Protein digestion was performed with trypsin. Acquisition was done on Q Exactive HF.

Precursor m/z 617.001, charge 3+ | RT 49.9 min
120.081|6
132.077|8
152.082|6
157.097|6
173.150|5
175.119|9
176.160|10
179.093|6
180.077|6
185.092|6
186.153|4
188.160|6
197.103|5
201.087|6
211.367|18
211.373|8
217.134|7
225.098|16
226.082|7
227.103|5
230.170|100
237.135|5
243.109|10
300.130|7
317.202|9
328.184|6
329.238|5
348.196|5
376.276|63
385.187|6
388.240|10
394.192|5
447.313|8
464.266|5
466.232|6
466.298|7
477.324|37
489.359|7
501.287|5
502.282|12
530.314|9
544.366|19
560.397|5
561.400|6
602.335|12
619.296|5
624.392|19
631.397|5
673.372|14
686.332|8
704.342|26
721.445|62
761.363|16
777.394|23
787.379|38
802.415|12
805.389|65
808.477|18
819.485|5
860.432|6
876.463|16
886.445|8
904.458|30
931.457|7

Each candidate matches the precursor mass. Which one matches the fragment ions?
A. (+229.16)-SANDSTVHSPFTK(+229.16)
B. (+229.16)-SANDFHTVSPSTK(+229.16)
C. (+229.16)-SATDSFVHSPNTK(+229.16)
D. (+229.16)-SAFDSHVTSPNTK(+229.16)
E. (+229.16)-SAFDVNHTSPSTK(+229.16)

A
Matches (b and y ions) = 11 for A, 5 for B, 4 for C, 4 for D and 4 for E.

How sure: firm, 99%
Explained peaks:
m/z 120.081: Imm-F
m/z 157.097: SP-28 internal
m/z 185.092: SP internal
m/z 197.103: HS-28 internal
m/z 225.098: HS internal
m/z 230.170: intact tag
m/z 237.135: VH internal
m/z 317.202: b1
m/z 376.276: y1
m/z 388.240: b2
m/z 464.266: y6-18^2
m/z 477.324: y2
m/z 502.282: b3
m/z 624.392: y3
m/z 686.332: b5-18
m/z 704.342: b5
m/z 721.445: y4
m/z 777.394: a6
m/z 787.379: b6-18
m/z 805.389: b6
m/z 808.477: y5
m/z 876.463: a7
m/z 886.445: b7-18
m/z 904.458: b7